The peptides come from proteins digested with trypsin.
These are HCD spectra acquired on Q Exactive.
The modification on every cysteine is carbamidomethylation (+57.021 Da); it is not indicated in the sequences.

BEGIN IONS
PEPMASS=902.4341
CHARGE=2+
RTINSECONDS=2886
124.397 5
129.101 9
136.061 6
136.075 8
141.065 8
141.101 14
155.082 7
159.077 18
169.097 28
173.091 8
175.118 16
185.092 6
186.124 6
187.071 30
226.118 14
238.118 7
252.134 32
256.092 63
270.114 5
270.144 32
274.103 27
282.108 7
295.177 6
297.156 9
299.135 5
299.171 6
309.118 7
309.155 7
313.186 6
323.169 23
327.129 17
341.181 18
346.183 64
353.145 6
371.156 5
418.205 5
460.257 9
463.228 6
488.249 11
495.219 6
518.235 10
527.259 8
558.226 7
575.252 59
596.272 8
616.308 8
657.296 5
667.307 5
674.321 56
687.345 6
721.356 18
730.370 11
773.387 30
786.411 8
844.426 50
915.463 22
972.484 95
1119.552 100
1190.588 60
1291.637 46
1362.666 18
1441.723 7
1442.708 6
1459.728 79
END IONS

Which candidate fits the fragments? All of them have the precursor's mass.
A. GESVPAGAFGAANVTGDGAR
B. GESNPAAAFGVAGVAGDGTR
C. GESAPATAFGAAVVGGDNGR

Option: C; peptide: GESAPATAFGAAVVGGDNGR.

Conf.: 99%
Annotated peaks:
141.101: int AP-CO
155.082: int AT-H2O
159.077: a2
169.097: int AP
173.091: int AT
175.118: y1
187.071: b2
252.134: int PAT-H2O
256.092: b3-H2O
270.144: int PAT
274.103: b3
299.171: int GAAV
313.186: int VVGG
327.129: b4-H2O
341.181: int APAT
346.183: y3
488.249: int PATAF
495.219: b6-H2O
518.235: y5
558.226: y6-NH3
575.252: y6
596.272: b7-H2O
657.296: y7-NH3
667.307: b8-H2O
674.321: y7
721.356: y16-H2O++
730.370: y16++
773.387: y8
844.426: y9
915.463: y10
972.484: y11
1119.552: y12
1190.588: y13
1291.637: y14
1362.666: y15
1441.723: y16-H2O
1442.708: y16-NH3
1459.728: y16